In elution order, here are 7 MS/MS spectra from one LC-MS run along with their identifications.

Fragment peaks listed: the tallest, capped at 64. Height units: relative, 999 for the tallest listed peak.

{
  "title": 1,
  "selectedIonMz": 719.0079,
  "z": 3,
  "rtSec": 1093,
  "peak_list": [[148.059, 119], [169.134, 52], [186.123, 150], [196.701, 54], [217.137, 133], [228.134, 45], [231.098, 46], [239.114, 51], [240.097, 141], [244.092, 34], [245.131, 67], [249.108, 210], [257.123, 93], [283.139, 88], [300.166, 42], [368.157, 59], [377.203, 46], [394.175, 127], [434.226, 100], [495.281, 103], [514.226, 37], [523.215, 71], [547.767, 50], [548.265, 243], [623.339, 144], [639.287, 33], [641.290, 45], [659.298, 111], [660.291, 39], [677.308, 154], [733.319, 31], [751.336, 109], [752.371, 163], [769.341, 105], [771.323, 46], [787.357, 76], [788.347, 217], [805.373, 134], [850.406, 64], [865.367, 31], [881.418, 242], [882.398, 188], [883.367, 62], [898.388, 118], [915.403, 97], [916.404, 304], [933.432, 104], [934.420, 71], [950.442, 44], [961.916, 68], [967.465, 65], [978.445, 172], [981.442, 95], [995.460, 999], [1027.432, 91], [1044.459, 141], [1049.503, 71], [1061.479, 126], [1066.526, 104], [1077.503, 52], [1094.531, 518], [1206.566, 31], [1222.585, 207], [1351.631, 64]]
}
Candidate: IMLHQEENVQQQENGKTE
ID confidence: 99%
Modified residues: none
Share of listed intensity explained: 74%
Backbone bonds with an ion: 15 of 17
Identified fragments: y1+ 148.06, internal-GK 186.12, a2+ 217.14, internal-VQ 228.13, y2-H2O+ 231.10, internal-EN 244.09, b2+ 245.13, y2+ 249.11, internal-QQ 257.12, internal-NGK 300.17, y3+ 377.20, y7-H2O++ 394.18, y4+ 434.23, b4+ 495.28, internal-QQQE 514.23, b9++ 547.77, y5+ 548.27, b5+ 623.34, y6-H2O+ 659.30, y6-NH3+ 660.29, y6+ 677.31, b6+ 752.37, y7-H2O+ 787.36, y7-NH3+ 788.35, y7+ 805.37, b7+ 881.42, y8-H2O+ 915.40, y8-NH3+ 916.40, y8+ 933.43, a8+ 967.47, b8-NH3+ 978.45, b8+ 995.46, y9-NH3+ 1044.46, y9+ 1061.48, b9-NH3+ 1077.50, b9+ 1094.53, b10+ 1222.59

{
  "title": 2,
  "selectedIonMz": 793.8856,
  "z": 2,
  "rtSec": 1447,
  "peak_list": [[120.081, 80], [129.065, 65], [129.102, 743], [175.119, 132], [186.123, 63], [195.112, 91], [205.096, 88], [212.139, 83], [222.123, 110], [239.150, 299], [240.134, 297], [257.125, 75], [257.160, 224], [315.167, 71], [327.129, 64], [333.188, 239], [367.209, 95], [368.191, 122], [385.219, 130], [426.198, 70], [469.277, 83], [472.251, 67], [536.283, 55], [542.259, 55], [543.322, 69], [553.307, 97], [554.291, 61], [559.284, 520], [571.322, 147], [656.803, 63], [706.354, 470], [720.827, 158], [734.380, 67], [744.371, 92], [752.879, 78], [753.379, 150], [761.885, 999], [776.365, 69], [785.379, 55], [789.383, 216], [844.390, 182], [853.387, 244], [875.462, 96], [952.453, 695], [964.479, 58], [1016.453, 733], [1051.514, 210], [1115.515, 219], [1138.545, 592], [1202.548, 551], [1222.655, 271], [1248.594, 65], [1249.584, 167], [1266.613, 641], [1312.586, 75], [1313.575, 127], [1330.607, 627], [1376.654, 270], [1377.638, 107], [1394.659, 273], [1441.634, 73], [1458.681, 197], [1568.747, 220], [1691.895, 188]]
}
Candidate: KQQSVYM(+15.99)FPEGTR
ID confidence: 99%
Modified residues: oxidation on M7
Share of listed intensity explained: 70%
Backbone bonds with an ion: 9 of 12
Identified fragments: imm(F) 120.08, y1+ 175.12, b2-H2O+ 239.15, b2-NH3+ 240.13, internal-QQ 257.13, b2+ 257.16, internal-QSV 315.17, y3+ 333.19, b3-H2O+ 367.21, b3-NH3+ 368.19, b3+ 385.22, b4+ 472.25, y5-NH3+ 542.26, a5+ 543.32, b5-H2O+ 553.31, b5-NH3+ 554.29, y5+ 559.28, b5+ 571.32, y11-H2O++ 656.80, y6+ 706.35, y12-H2O++ 720.83, b6+ 734.38, precursor-CH4SO++ 761.89, y7-CH4SO+ 789.38, y7+ 853.39, y8-CH4SO+ 952.45, y8+ 1016.45, y9-CH4SO+ 1051.51, y9+ 1115.52, y10-CH4SO+ 1138.55, y10+ 1202.55, y11-CH4SO+ 1266.61, y11-H2O+ 1312.59, y11-NH3+ 1313.58, y11+ 1330.61, y12-NH3+ 1441.63

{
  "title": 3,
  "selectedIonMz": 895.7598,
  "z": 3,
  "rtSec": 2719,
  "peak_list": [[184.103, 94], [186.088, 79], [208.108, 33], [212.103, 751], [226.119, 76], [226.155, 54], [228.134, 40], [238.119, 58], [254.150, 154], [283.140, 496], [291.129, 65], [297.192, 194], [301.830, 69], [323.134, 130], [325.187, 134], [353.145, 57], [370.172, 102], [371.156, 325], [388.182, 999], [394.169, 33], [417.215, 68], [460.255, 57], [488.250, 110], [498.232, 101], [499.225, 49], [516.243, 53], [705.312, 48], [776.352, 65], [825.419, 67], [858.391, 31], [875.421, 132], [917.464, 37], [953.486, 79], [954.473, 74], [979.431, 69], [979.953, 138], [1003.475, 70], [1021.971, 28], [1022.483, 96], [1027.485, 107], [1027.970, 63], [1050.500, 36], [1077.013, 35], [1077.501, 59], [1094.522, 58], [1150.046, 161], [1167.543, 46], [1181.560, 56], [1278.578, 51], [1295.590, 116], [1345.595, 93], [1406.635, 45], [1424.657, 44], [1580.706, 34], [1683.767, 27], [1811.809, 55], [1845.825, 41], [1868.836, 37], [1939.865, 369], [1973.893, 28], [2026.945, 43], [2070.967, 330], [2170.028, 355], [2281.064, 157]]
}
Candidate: APGVYSSNVQNGGNPHGYGTIVQPNAS
ID confidence: 90%
Modified residues: none
Share of listed intensity explained: 73%
Backbone bonds with an ion: 12 of 26
Identified fragments: internal-NA 186.09, b3-H2O+ 208.11, internal-NP 212.10, b3+ 226.12, internal-VQ 228.13, internal-PGV 254.15, internal-PNA 283.14, y3+ 291.13, a4+ 297.19, b4+ 325.19, y4-H2O+ 370.17, y4-NH3+ 371.16, y4+ 388.18, internal-PGVY 417.22, a5+ 460.26, b5+ 488.25, y5-H2O+ 498.23, y5+ 516.24, b8+ 776.35, b9-NH3+ 858.39, b9+ 875.42, b20++ 979.43, b10+ 1003.48, b21-NH3++ 1027.49, b22-NH3++ 1077.01, b14+ 1345.60, b15-H2O+ 1424.66, b20-H2O+ 1939.87, b21+ 2070.97, b22+ 2170.03, b23-NH3+ 2281.06

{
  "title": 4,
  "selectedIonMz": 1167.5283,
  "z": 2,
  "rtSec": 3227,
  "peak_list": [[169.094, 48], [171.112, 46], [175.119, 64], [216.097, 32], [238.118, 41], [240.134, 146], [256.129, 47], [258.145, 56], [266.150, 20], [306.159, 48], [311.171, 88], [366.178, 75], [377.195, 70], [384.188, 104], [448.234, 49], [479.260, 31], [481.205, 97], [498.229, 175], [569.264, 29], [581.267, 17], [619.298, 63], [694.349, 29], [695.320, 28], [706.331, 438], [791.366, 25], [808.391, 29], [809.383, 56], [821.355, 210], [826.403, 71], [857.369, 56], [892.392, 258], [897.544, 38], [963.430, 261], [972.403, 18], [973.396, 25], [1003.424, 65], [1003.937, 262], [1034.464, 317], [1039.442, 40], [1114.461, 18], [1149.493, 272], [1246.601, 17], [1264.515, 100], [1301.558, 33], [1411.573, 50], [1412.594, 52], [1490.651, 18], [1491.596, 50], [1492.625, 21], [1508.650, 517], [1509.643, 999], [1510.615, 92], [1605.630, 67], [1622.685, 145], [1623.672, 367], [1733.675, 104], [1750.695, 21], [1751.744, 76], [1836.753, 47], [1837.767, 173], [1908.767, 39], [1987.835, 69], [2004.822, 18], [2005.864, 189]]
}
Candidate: GLSAPASQNPFDDAAADSGNAAMR
ID confidence: 99%
Modified residues: none
Share of listed intensity explained: 60%
Backbone bonds with an ion: 19 of 23
Identified fragments: b2+ 171.11, y1+ 175.12, internal-SQ 216.10, internal-SAP-H2O 238.12, b3-H2O+ 240.13, internal-SAP 256.13, b3+ 258.15, y2+ 306.16, b4-H2O+ 311.17, y3+ 377.20, internal-PASQ 384.19, y4+ 448.23, b6-H2O+ 479.26, internal-PASQN 498.23, y6+ 619.30, b8-H2O+ 694.35, y7+ 706.33, b9-H2O+ 808.39, b9-NH3+ 809.38, y8+ 821.36, b9+ 826.40, y9+ 892.39, y10+ 963.43, y20++ 1003.42, y11+ 1034.46, y12+ 1149.49, y13+ 1264.52, y14+ 1411.57, y15+ 1508.65, y16+ 1622.69, y18+ 1837.77, y20-H2O+ 1987.84, y20+ 2005.86

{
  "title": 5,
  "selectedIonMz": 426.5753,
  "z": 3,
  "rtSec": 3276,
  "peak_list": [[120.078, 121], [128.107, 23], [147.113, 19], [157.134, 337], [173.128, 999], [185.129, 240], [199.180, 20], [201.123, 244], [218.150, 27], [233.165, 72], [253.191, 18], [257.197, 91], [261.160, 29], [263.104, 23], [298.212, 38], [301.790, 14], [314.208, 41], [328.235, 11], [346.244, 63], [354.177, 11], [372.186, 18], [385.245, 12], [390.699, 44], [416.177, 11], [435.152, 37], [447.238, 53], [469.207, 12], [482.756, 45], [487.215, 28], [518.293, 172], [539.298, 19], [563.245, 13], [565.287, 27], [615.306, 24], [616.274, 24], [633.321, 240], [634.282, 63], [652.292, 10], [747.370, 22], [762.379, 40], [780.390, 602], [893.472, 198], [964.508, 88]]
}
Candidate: SLLAIFDGDKAK
ID confidence: 99%
Modified residues: none
Share of listed intensity explained: 88%
Backbone bonds with an ion: 9 of 11
Identified fragments: y1+ 147.11, internal-LA-CO 157.13, a2+ 173.13, internal-LA 185.13, b2+ 201.12, y2+ 218.15, internal-IF-CO 233.17, internal-IF 261.16, internal-FD 263.10, internal-LLA 298.21, b3+ 314.21, y3-H2O+ 328.24, y3+ 346.24, internal-GDKA 372.19, b4+ 385.25, y7++ 390.70, internal-DGDK 416.18, internal-FDGD 435.15, y8++ 447.24, y9++ 482.76, y5+ 518.29, y10++ 539.30, y6-H2O+ 615.31, y6+ 633.32, y7-H2O+ 762.38, y7+ 780.39, y8+ 893.47, y9+ 964.51

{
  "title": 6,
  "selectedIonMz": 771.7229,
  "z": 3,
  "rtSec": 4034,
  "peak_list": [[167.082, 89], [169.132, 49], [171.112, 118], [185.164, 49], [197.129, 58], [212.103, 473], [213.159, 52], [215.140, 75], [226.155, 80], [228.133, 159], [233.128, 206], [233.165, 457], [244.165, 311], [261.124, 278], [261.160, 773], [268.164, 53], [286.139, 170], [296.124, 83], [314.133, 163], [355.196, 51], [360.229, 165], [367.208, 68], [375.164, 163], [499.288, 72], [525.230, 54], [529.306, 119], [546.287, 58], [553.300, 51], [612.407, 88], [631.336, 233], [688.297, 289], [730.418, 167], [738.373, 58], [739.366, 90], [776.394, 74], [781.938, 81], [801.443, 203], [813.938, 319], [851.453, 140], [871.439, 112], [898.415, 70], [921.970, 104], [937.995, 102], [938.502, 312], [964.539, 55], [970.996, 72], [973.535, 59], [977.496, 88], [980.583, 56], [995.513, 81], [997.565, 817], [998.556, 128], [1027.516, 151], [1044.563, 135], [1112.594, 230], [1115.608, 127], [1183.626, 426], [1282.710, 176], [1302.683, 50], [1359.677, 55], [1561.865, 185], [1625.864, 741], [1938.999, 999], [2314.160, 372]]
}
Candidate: YPNPTDPLNGEAAAM(+15.99)LLREPK
ID confidence: 90%
Modified residues: oxidation on M15
Share of listed intensity explained: 34%
Backbone bonds with an ion: 9 of 20
Identified fragments: y2-H2O+ 226.16, a2+ 233.13, y2+ 244.17, b2+ 261.12, internal-PTD-H2O 296.12, internal-PTD 314.13, y3-H2O+ 355.20, b3+ 375.16, internal-PNPTD 525.23, y4+ 529.31, b6+ 688.30, b8+ 898.42, b18++ 971.00, y8+ 973.54, y9-CH4SO+ 980.58, y10+ 1115.61, y15-CH4SO+ 1561.87, y15+ 1625.86, y18+ 1939.00

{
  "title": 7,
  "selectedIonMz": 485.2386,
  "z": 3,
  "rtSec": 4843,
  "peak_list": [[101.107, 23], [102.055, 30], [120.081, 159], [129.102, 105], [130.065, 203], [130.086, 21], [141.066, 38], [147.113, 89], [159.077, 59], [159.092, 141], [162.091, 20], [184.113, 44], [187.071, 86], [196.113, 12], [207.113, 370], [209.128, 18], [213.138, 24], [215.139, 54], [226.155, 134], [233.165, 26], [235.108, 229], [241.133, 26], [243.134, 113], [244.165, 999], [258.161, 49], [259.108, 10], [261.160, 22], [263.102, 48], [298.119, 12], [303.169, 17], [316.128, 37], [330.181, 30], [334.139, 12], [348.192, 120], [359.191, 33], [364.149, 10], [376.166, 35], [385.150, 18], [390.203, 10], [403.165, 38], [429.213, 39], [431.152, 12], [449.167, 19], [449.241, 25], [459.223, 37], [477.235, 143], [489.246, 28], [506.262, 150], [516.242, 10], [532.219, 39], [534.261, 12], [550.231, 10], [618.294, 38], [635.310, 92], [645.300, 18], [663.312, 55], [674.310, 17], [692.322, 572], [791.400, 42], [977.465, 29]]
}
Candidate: SFIEWVGEFDPK
ID confidence: 99%
Modified residues: none
Share of listed intensity explained: 86%
Backbone bonds with an ion: 10 of 11
Identified fragments: imm(K) 101.11, imm(E) 102.06, imm(F) 120.08, y1-H2O+ 129.10, y1-NH3+ 130.09, y1+ 147.11, internal-GE-CO 159.08, imm(W) 159.09, internal-GE 187.07, a2+ 207.11, internal-IE-CO 215.14, y2-H2O+ 226.16, internal-FI-CO 233.17, b2+ 235.11, internal-IE 243.13, y2+ 244.17, internal-FI 261.16, internal-FD 263.10, internal-EW-H2O 298.12, internal-EW 316.13, b3-H2O+ 330.18, internal-GEF 334.14, b3+ 348.19, y3+ 359.19, internal-FIE 390.20, internal-IEW 429.21, internal-GEFD 449.17, a4+ 449.24, b4-H2O+ 459.22, b4+ 477.24, y8++ 489.25, y4+ 506.26, y5+ 635.31, b5-H2O+ 645.30, b5+ 663.31, y6-H2O+ 674.31, y6+ 692.32, y7+ 791.40, y8+ 977.47

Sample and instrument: Sample source (organism): Sordaria macrospora. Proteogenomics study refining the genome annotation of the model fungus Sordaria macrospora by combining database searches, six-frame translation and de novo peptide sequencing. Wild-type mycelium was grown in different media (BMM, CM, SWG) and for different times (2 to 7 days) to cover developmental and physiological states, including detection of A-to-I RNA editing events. Recorded for this sample: strain: R19027 (wild type); genotype: wild type; genome: PRJNA391581; material: mycelium; time: 7 days; medium: BMM liquid medium; method: trypsin digestion, pH 8. The digesting enzyme was trypsin.